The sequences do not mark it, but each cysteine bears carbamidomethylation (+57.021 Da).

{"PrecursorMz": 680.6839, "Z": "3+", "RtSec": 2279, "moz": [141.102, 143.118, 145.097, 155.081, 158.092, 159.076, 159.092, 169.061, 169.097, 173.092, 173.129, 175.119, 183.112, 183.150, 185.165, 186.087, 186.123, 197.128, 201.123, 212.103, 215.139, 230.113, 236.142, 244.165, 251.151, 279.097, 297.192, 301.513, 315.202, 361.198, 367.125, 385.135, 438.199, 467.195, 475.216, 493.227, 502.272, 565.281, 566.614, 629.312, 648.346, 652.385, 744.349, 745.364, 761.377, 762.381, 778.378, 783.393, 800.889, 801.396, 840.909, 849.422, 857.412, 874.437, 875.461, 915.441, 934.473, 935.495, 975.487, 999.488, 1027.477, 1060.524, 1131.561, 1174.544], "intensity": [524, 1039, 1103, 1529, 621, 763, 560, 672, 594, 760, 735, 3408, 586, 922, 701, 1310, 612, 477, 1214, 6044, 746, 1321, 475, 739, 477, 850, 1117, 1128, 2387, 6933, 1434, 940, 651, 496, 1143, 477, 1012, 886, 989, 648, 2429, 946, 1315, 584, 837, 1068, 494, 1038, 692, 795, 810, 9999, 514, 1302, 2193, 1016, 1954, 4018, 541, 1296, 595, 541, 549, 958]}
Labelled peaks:
mz,ion
175.119,y1
502.272,y5
778.378,y7
915.441,y8
629.312,y11²⁺
744.349,y13²⁺
800.889,y14²⁺
849.422,y15²⁺
934.473,y17²⁺
173.092,b2
230.113,b3
158.092,y1-NH3
840.909,y15-NH3²⁺
155.081,b2-H2O
212.103,b3-H2O
761.377,b14-NH3²⁺
145.097,a2
801.396,y14²⁺ M+1
Possible identities:
1. ATGLPLTEARDHFEAQGAR, probability 99%
Modified residues: none
Elemental formula: C87H138N28O29
Precursor mass error: +5.6 ppm
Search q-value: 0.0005
Protein: Fumarate hydratase class II (fumC, A0ABY6IBB9)
Location: 253-271
Taxon: Streptomyces peucetius
Precursor neutral mass: 2039.030 Da
Stretches of unproven order: A1-T2, T7-E8, A9-D11, F13-E14, A15-A18

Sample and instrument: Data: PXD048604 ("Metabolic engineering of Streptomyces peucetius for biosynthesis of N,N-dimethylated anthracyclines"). In terms of species, the sample is from Streptomyces peucetius subsp. caesius. The protease here was trypsin. Fragment spectra were generated by HCD and measured on Q Exactive HF.